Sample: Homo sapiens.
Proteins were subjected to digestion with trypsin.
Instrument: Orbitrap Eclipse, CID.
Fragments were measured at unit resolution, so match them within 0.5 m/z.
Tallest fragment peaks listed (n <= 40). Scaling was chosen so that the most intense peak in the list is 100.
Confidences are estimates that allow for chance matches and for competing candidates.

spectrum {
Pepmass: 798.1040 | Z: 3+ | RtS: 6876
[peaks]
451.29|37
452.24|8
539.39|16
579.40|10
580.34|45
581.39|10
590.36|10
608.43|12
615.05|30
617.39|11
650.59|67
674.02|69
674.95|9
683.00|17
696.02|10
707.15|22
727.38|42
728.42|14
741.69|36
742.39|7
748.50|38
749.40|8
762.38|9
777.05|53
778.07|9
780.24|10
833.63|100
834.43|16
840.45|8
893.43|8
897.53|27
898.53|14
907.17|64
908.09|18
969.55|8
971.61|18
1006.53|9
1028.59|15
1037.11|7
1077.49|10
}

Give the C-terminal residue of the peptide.
K, lysine.

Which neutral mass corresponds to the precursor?
Neutral mass: 2391.290 Da; formula: (m/z − 1.00728) × 3.

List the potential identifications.
- (tmtpro)-STEAEALASSLMGLFEK(tmtpro) [99%]

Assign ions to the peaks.
y1	451.29
y1 M+1	452.24
b8(2+)	539.39
y2	580.34
y2 M+1	581.39
y8(2+)	615.05
b10-H2O(2+)	617.39
b11-H2O(2+)	674.02
b11(2+)	683.00
y3	727.38
y3 M+1	728.42
y11-NH3(2+)	742.39
b12(2+)	748.50
b13(2+)	777.05
b14(2+)	833.63
y4	840.45
b6	893.43
y5	897.53
y5 M+1	898.53
b15(2+)	907.17
b16(2+)	971.61
b7	1006.53
y6	1028.59
b8	1077.49

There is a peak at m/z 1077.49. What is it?
Peak at m/z 1077.49, assigned b8: the first 8 residues (STEAEALA), charge 1+.